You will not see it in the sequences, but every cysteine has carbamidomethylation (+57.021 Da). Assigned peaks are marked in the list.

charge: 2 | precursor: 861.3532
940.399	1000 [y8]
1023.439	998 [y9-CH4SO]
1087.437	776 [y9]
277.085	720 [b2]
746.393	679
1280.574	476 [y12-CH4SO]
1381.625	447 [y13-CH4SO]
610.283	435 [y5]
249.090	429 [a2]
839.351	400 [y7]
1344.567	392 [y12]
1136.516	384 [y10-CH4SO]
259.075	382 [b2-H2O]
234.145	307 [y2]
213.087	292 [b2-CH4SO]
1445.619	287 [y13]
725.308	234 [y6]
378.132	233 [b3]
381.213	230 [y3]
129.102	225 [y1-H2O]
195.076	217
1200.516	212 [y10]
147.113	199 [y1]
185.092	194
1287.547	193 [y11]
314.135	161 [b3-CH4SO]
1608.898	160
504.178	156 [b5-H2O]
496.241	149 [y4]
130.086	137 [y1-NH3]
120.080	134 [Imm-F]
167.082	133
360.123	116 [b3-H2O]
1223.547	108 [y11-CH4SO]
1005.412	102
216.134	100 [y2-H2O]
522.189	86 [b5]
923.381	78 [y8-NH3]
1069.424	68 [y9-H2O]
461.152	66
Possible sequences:
1. M[Oxidation]ETGSIM[Oxidation]TNDNDFSK, probability 99%
Mods: oxidation on M1 and oxidation on M7; Formula: C68H108N18O30S2; Calculated mass: 1720.6920 Da; Mass error: -0.1 ppm; Cleavages seen: 13 of 14; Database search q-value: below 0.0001

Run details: organism=Schistosoma mansoni. Sample conditions: material: esophageal fragment; time: adult, 45 days after mouse infection. Proteolytic enzyme: trypsin.